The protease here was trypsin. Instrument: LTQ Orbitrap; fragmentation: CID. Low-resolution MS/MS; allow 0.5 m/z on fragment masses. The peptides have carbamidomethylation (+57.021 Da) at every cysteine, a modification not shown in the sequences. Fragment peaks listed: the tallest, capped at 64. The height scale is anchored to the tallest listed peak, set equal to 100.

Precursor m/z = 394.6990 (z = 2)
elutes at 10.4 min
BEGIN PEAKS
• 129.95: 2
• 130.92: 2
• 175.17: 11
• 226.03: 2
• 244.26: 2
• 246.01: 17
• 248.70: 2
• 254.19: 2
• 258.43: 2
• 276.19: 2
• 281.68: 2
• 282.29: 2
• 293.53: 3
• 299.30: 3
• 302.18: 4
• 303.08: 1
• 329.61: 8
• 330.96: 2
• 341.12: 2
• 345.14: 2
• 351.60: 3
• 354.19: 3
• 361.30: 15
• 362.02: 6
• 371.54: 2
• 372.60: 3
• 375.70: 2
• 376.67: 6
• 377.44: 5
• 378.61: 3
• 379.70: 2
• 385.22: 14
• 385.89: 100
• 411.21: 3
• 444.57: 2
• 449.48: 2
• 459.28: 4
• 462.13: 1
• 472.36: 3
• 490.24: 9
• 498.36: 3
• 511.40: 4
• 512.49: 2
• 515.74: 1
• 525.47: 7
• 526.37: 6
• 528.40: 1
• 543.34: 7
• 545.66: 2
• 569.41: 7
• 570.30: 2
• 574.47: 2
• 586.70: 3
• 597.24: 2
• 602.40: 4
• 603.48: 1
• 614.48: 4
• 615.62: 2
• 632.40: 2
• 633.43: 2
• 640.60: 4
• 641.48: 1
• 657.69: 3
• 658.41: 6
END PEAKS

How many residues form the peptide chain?
The peptide has 7 residues.

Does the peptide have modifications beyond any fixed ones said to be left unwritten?
The answer is no.

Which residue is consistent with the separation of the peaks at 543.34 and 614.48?
Observed difference: 71.14. Matching residue: alanine (A). Residue mass: 71.04.

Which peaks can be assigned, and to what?
175.17: y1
361.30: y3
490.24: y4
299.30: b3
543.34: b5
614.48: b6
472.36: y4-H2O
282.29: b3-NH3
411.21: b4-NH3
597.24: b6-NH3
246.01: y2 or y4++
385.89: prec-H2O++
615.62: b6 isotope

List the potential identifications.
QGIEDAR [0.99]

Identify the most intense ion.
Assignment for m/z 385.89: prec-H2O++, i.e. the whole peptide after loss of water.

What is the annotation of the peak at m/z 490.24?
The peak at m/z 490.24 is the ion y4, which here means the last 4 residues (EDAR), charge 1+.

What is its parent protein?
Flavin-dependent thymidylate synthase (thyX, A0A1F2PF87, Acetobacterium wieringae), residues 163 to 169.